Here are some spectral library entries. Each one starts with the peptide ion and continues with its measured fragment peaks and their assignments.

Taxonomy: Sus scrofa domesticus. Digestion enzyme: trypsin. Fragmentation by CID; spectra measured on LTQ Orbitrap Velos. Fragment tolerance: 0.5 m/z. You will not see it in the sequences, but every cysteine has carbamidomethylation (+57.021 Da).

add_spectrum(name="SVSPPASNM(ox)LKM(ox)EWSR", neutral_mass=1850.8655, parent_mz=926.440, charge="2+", productMz=[448.3, 449.2, 521.1, 539.3, 577.2, 578.5, 626.3, 660.4, 661.4, 678.3, 692.9, 700.5, 709.7, 710.5, 718.1, 723.5, 724.4, 725.7, 726.7, 727.4, 728.4, 734.3, 734.9, 741.7, 742.7, 746.3, 749.2, 750.0, 751.0, 758.2, 759.1, 761.1, 769.7, 770.5, 774.6, 780.8, 781.5, 782.2, 783.6, 790.2, 790.9, 791.6, 792.5, 793.8, 801.7, 802.5, 815.8, 824.9, 825.7, 833.7, 834.4, 835.0, 847.8, 852.4, 853.9, 854.6, 855.4, 860.8, 862.7, 863.6, 870.7, 877.1, 886.0, 887.1, 894.7, 895.6, 900.0, 901.6, 941.1, 965.5, 984.6, 1113.7, 1131.9, 1162.7, 1214.7, 1226.6, 1249.8, 1276.7, 1298.6, 1313.8, 1314.6, 1404.7, 1417.7, 1418.8, 1420.8, 1467.8, 1481.6, 1482.7, 1485.1, 1517.0, 1578.9], I=[4, 1, 1, 1, 4, 2, 1, 4, 2, 2, 1, 1, 2, 1, 2, 1, 4, 6, 10, 3, 1, 2, 2, 2, 1, 1, 6, 2, 2, 59, 18, 2, 7, 4, 1, 1, 3, 4, 1, 53, 7, 6, 2, 3, 20, 6, 2, 2, 2, 17, 4, 1, 1, 4, 3, 2, 2, 2, 19, 7, 1, 1, 9, 3, 100, 26, 1, 1, 2, 2, 1, 2, 1, 2, 1, 2, 2, 1, 1, 2, 2, 1, 1, 1, 2, 2, 1, 2, 1, 1, 1], ion=["y(3)", "y(3)+i", "", "", "y(4)", "", "", "", "", "", "", "", "", "", "", "", "y(5)", "", "", "", "", "", "", "", "", "", "", "", "", "", "", "", "", "", "", "", "", "", "", "y(13)²⁺", "", "", "", "", "", "", "", "", "", "y(14)²⁺", "y(6)-H2O", "", "", "y(6)", "", "", "", "", "", "", "", "", "", "", "", "", "", "", "", "", "", "", "", "", "", "", "", "", "", "", "", "", "", "", "", "", "", "", "", "", ""])
Confidence: firm, 99%